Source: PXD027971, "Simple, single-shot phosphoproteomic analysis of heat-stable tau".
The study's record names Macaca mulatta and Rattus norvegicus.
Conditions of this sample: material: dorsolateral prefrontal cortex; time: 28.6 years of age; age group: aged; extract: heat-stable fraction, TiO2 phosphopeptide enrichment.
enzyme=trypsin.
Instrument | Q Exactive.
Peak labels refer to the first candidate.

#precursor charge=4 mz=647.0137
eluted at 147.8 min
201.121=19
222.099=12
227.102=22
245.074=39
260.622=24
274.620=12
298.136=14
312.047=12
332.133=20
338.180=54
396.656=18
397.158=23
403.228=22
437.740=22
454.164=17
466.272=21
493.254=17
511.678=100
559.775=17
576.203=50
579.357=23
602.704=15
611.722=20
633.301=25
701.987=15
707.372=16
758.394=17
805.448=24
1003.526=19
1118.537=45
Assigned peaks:
- 511.678: b8^2+
- 338.180: y2
- 576.203: b9^2+
- 1118.537: y9-H3PO4
- 245.074: int(DE)
- 633.301: y10-H3PO4^2+
- 805.448: y6
- 579.357: y4
- 403.228: y6^2+
- 227.102: int(PE)
- 437.740: y7-H3PO4^2+
- 466.272: y3
- 332.133: b5^2+
- 611.722: b10^2+
- 1003.526: y8-H3PO4
- 396.656: b6^2+
- 559.775: y9-H3PO4^2+
- 454.164: b7^2+
- 602.704: b10-H2O^2+
- 274.620: b4^2+
Candidates, best first:
* HSWHDEDDEAFDES[+79.9663]PELKYR 99%
Precursor mass error: +3.0 ppm; Share of listed intensity explained: 78%; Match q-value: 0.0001; Observed mass: 2584.026 Da